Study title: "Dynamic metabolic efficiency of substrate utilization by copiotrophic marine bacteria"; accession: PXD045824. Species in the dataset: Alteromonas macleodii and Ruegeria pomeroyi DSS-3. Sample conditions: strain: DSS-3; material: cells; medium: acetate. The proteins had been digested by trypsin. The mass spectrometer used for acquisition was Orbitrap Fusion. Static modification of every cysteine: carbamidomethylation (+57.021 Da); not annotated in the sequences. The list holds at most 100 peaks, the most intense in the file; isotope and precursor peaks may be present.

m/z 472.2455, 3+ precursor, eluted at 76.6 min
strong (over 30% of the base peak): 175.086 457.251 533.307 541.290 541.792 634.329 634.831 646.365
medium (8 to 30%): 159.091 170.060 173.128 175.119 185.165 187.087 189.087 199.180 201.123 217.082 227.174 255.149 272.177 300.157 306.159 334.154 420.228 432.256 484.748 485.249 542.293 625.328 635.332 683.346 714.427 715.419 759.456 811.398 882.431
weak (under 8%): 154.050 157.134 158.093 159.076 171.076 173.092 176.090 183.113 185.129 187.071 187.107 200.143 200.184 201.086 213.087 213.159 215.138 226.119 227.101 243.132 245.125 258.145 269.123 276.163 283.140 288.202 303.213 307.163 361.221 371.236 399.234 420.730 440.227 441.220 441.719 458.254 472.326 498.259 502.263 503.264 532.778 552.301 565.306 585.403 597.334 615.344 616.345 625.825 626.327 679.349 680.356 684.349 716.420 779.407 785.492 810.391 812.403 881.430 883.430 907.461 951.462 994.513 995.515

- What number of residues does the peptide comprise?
  Its length is 11 residues.

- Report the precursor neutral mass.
  1413.715 Da, from (m/z − 1.00728) × 3.

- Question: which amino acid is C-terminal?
  Arginine (R).

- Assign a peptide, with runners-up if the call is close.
  FWLERPEPGQR
Conf.: near certain

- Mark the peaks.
    158.093 y1-NH3
  159.091 imm(W)
  175.119 y1
  283.140 int PGQ
  306.159 a2
  307.163 a2 M+1
  334.154 b2
  399.234 int LER
  420.228 y7++
  420.730 y7++ M+1
  440.227 y4-NH3
  457.251 y4
  458.254 y4 M+1
  484.748 y8++
  485.249 y8++ M+1
  532.778 y9-NH3++
  541.290 y9++
  541.792 y9++ M+1
  542.293 y9++ M+2
  625.328 y10-H2O++
  625.825 y10-H2O++ M+1
  626.327 y10-H2O++ M+2
  634.329 y10++
  634.831 y10++ M+1
  635.332 y10++ M+2
  683.346 y6
  684.349 y6 M+1
  951.462 y8-NH3

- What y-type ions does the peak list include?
  y1, y4, y6, y7, y8, y9 and y10.